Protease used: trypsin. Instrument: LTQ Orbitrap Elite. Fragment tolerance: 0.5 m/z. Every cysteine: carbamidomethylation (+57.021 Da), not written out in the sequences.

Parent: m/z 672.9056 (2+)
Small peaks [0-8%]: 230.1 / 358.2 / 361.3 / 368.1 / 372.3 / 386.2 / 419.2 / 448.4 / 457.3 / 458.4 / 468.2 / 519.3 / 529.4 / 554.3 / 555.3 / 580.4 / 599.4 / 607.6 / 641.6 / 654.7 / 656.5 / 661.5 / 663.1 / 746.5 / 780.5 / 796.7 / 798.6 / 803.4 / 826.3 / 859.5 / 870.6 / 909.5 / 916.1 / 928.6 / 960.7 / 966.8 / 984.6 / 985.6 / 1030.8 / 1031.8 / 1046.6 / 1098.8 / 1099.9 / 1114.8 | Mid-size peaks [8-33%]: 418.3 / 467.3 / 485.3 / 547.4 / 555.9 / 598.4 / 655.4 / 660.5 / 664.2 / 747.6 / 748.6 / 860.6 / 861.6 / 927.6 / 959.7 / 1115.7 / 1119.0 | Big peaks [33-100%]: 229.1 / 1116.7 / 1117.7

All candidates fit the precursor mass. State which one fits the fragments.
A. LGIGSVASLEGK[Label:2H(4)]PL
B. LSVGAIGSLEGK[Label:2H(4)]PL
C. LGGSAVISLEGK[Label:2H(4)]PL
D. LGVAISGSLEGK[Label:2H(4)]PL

Option C. A count of matched b and y ions gives 12 for A, 12 for B, 17 for C and 12 for D.

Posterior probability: 99%
Fragment ions: 229.1 [y2]; 358.2 [a5]; 361.3 [y3]; 386.2 [b5]; 418.3 [y4]; 419.2 [y4 M+1]; 457.3 [a6]; 467.3 [b6-H2O]; 468.2 [b6-H2O M+1]; 485.3 [b6]; 529.4 [y5-H2O]; 547.4 [y5]; 580.4 [b7-H2O]; 598.4 [b7]; 599.4 [b7 M+1]; 660.5 [y6]; 664.2 [prec-H2O^2+]; 747.6 [y7]; 748.6 [y7 M+1]; 780.5 [b9-H2O]; 798.6 [b9]; 860.6 [y8]; 861.6 [y8 M+1]; 909.5 [b10-H2O]; 927.6 [b10]; 928.6 [b10 M+1]; 959.7 [y9]; 960.7 [y9 M+1]; 984.6 [b11]; 985.6 [b11 M+1]; 1030.8 [y10]; 1031.8 [y10 M+1]; 1098.8 [b12-H2O]; 1116.7 [b12]; 1117.7 [y11]